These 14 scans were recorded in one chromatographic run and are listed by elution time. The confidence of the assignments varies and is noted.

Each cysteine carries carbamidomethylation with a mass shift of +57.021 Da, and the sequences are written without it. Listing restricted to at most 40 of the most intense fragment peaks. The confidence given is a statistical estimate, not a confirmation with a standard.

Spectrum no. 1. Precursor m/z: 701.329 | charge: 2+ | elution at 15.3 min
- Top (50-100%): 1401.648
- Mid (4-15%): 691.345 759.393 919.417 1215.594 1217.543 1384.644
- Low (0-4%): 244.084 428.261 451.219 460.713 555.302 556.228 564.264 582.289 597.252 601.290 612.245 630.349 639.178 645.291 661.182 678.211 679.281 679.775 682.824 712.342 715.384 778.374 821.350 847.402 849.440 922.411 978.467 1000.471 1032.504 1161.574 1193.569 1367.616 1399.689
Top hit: AHSQMGVGMLQDK
Match confidence: fairly confident
Explained intensity: 6%
Bond coverage: 4 of 12
Protein match: MICOS complex subunit (PDIGIT_LOCUS11979, A0A9W4ULH5)
Order taken from the database: A1-H2, S3-Q4, M5-G6, G8-K13
Labelled peaks: 612.25 is b6+, 691.35 is y6+, 978.47 is y9+, 1193.57 is y11+

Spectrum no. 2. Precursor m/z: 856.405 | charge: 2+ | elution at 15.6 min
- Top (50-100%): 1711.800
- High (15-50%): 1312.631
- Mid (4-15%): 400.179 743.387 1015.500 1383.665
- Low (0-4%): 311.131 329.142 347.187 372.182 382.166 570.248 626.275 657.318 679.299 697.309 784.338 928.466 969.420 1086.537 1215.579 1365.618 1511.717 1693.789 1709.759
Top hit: EAGAAPEASANPEAVAEK
Match confidence: confident
Explained intensity: 97%
Bond coverage: 9 of 17
Protein match: AMP-activated protein kinase glycogen-binding domain-containing protein (PDIGIT_LOCUS15635, A0A9W4USU9)
Order taken from the database: E1-A2, G3-A4, A10-N11, P12-V15, A16-K18
Labelled peaks: 311.13 is b4-H2O+, 329.14 is b4+, 347.19 is y3+, 372.18 is a5+, 382.17 is b5-H2O+, 400.18 is b5+, 570.25 is internal PEASAN, 626.28 is b7+, 679.30 is b8-H2O+, 697.31 is b8+, 743.39 is y7+, 784.34 is b9+, 928.47 is y9+, 969.42 is b11+, 1015.50 is y10+, 1086.54 is y11+, 1215.58 is y12+, 1312.63 is y13+, 1365.62 is b15+, 1383.67 is y14+, 1511.72 is y16+, 1711.80 is precursor+

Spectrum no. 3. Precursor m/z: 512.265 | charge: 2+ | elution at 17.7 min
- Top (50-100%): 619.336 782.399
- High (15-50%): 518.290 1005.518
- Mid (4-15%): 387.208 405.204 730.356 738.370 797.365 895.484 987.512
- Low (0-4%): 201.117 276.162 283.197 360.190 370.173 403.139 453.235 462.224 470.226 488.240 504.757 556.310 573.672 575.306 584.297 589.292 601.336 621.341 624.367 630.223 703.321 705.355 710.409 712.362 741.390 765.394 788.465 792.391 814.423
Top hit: QIYTLETR
Match confidence: fairly confident
Explained intensity: 66%
Bond coverage: 5 of 7
Protein match: SPX domain-containing protein (PDIGIT_LOCUS1451, A0A9W4U1T8)
Order taken from the database: Y3-T4, T7-R8
Labelled peaks: 276.16 is y2+, 387.21 is b3-H2O+, 405.20 is y3+, 488.24 is b4-H2O+, 518.29 is y4+, 601.34 is b5-H2O+, 619.34 is b5+, 730.36 is b6-H2O+, 782.40 is y6+, 895.48 is y7+

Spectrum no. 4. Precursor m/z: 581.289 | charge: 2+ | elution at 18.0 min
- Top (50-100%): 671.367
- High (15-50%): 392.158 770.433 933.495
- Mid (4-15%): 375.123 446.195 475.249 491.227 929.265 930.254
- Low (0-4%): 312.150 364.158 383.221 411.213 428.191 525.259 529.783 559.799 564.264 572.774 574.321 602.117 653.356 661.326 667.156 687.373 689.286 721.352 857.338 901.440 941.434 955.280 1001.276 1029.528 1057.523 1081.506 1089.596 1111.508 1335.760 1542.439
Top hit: NNYVPVDVNK
Match confidence: confident
Explained intensity: 76%
Bond coverage: 6 of 9
Protein match: Dihydroxyacetone kinase (PDIGIT_LOCUS14525, A0A9W4XR92)
Order taken from the database: D7-V8, N9-K10
Labelled peaks: 364.16 is a3+, 375.12 is b3-NH3+, 392.16 is b3+, 475.25 is y4+, 491.23 is b4+, 572.77 is precursor-NH3++, 574.32 is y5+, 653.36 is y6-H2O+, 671.37 is y6+, 770.43 is y7+, 901.44 is b8+, 933.50 is y8+, 1029.53 is y9-H2O+

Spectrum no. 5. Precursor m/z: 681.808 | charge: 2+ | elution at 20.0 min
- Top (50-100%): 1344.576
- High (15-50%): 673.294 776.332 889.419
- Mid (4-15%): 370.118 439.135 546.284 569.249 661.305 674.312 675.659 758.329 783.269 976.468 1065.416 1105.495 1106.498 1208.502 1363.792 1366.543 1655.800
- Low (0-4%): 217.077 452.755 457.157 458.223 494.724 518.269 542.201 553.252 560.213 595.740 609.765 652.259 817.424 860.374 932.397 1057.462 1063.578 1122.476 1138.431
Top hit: QEESLDDLEER
Match confidence: fairly confident
Explained intensity: 39%
Bond coverage: 6 of 10
Protein match: Phosphoribosylglycinamide formyltransferase (PDIGIT_LOCUS10399, A0A9W4UN56)
Order taken from the database: Q1-E2, L8-R11
Labelled peaks: 370.12 is b3-NH3+, 457.16 is b4-NH3+, 546.28 is y4+, 553.25 is y9++, 569.25 is b5-H2O+, 661.31 is y5+, 673.29 is precursor-NH3++, 758.33 is y6-H2O+, 776.33 is y6+, 889.42 is y7+, 976.47 is y8+, 1105.50 is y9+, 1106.50 is y9+ iso1

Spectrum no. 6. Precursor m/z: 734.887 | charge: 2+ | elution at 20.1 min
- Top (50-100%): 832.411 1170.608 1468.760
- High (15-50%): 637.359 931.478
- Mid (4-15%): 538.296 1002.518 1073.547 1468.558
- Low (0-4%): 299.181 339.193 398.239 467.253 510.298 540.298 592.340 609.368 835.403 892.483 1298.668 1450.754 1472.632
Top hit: LGGAPAAVPSATDSVR
Match confidence: fairly confident
Explained intensity: 94%
Bond coverage: 7 of 15
Protein match: Adenylate kinase (ADK1, A0A9W4UA43)
Order taken from the database: L1-G2, G3-A4, P9-A11, T12-R16
Labelled peaks: 467.25 is b6+, 510.30 is a7+, 538.30 is b7+, 609.37 is a8+, 637.36 is b8+, 832.41 is y8+, 892.48 is b11+, 931.48 is y9+, 1002.52 is y10+, 1073.55 is y11+, 1170.61 is y12+, 1298.67 is y14+, 1468.76 is precursor+

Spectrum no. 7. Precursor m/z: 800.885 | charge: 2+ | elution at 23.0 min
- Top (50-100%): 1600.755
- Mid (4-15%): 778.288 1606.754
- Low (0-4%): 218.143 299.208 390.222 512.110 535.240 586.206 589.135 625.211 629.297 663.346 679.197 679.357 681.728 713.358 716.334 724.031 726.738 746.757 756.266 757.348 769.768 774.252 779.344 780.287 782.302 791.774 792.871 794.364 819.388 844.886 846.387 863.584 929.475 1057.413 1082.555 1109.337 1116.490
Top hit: IGKDEFEQSWYAK
Match confidence: tentative
Labelled peaks: 299.21 is b3+, 819.39 is b7+, 1600.76 is precursor+

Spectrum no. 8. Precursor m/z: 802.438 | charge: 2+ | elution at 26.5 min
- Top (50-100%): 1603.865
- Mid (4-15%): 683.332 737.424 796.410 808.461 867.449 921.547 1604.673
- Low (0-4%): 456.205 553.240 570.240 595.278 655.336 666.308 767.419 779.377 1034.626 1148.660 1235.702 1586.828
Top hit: APEASNIIAPTPVAPR
Match confidence: fairly confident
Explained intensity: 92%
Bond coverage: 6 of 15
Protein match: Arf-GAP domain-containing protein (PDIGIT_LOCUS10279, A0A9W4UJL5)
Order taken from the database: A1-A4, P10-R16
Labelled peaks: 456.21 is b5+, 655.34 is a7+, 666.31 is b7-NH3+, 683.33 is b7+, 737.42 is y7+, 796.41 is b8+, 808.46 is y8+, 867.45 is b9+, 921.55 is y9+, 1034.63 is y10+, 1148.66 is y11+, 1235.70 is y12+, 1603.87 is precursor+

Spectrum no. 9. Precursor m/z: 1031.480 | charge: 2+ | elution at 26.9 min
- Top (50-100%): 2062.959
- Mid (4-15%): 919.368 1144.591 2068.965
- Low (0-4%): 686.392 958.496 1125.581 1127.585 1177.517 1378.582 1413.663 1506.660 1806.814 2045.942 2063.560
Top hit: SLGSVIGASNASVPDDTGDGSR
Match confidence: tentative
Labelled peaks: 919.37 is y9+, 1125.58 is b13-H2O+

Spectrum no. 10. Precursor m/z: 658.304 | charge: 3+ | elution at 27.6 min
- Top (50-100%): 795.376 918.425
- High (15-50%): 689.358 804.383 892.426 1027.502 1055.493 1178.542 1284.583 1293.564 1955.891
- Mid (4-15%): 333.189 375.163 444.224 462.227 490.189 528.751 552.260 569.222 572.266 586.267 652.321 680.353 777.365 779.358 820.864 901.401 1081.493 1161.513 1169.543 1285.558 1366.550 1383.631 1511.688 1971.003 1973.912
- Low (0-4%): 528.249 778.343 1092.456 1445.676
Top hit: LIHGMQDPYNDVQEWK
Match confidence: confident
Explained intensity: 81%
Bond coverage: 9 of 15
Protein match: Pyruvate decarboxylase (PDIGIT_LOCUS11556, A0A9W4UQC2)
Order taken from the database: L1-Q6, W15-K16
Labelled peaks: 333.19 is y2+, 375.16 is internal PYN, 444.22 is y3-H2O+, 462.23 is y3+, 490.19 is internal DPYN, 528.25 is b9++, 528.75 is b9++ iso1, 680.35 is b6+, 689.36 is y5+, 777.37 is b7-H2O+, 778.34 is b7-NH3+, 795.38 is b7+, 804.38 is y6+, 820.86 is b14++, 892.43 is b8+, 901.40 is y7-NH3+, 918.43 is y7+, 1027.50 is a9+, 1055.49 is b9+, 1081.49 is y8+, 1161.51 is y9-NH3+, 1169.54 is b10+, 1178.54 is y9+, 1293.56 is y10+, 1383.63 is b12+, 1511.69 is b13+

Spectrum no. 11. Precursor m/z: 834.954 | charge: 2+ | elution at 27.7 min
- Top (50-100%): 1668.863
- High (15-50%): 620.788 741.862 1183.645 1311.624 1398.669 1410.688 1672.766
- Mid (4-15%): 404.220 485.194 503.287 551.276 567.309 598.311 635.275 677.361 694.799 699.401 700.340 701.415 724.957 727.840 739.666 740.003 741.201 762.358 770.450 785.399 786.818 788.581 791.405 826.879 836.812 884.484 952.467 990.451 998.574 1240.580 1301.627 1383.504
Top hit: LSDAVEGINAPVVQTR
Match confidence: fairly confident
Explained intensity: 38%
Bond coverage: 7 of 15
Protein match: Protein arginine methyltransferase NDUFAF7 (PDIGIT_LOCUS1780, A0A9W4XEG7)
Order taken from the database: L1-D3, A4-V5, E6-I8, P11-V12, Q14-R16
Labelled peaks: 404.22 is y3+, 503.29 is y4+, 677.36 is y13++, 699.40 is y6+, 770.45 is y7+, 785.40 is b8+, 884.48 is y8+, 952.47 is b10-H2O+, 1183.65 is y11+, 1668.86 is precursor+

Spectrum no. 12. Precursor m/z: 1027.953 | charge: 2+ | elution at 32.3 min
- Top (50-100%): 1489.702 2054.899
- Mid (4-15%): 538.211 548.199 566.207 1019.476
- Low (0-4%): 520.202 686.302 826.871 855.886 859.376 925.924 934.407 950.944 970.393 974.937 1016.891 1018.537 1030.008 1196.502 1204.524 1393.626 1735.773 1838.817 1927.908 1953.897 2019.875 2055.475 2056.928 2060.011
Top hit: ESEGYPPVNIDCDVEGFK
Match confidence: tentative
Labelled peaks: 538.21 is a5+, 548.20 is b5-H2O+, 566.21 is b5+, 826.87 is y14++, 859.38 is b8+, 1196.50 is y10+, 1489.70 is y13+, 1838.82 is y16+, 2054.90 is precursor+

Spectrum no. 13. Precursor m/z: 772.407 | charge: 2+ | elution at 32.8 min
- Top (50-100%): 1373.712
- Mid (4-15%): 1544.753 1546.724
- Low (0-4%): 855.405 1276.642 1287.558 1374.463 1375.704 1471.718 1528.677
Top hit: AVPPGICELSPLYK
Match confidence: tentative
Labelled peaks: 1276.64 is y11+, 1373.71 is y12+

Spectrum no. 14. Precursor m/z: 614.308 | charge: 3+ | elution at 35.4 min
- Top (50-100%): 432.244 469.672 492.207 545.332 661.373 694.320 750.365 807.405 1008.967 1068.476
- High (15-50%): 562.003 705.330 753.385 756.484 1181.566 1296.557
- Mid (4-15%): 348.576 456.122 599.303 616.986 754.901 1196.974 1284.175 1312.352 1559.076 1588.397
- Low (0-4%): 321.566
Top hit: LDLMDHGTNALDIISGR
Match confidence: fairly confident
Explained intensity: 33%
Bond coverage: 5 of 16
Protein match: dynamin GTPase (PDIGIT_LOCUS4544, A0A9W4U8X1)
Order taken from the database: L1-L3, M4-A10, I14-R17
Labelled peaks: 545.33 is y5+, 705.33 is b13++, 750.37 is y14++, 1068.48 is b10+, 1181.57 is b11+

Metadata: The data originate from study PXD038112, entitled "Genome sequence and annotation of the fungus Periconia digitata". Sample: Periconia digitata. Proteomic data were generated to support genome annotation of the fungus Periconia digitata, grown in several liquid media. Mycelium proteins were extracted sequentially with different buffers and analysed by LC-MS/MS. Sample details: strain: Y3 (CNCM I-4278); material: mycelium. The digest was prepared with trypsin. Instrument for these spectra: timsTOF Pro.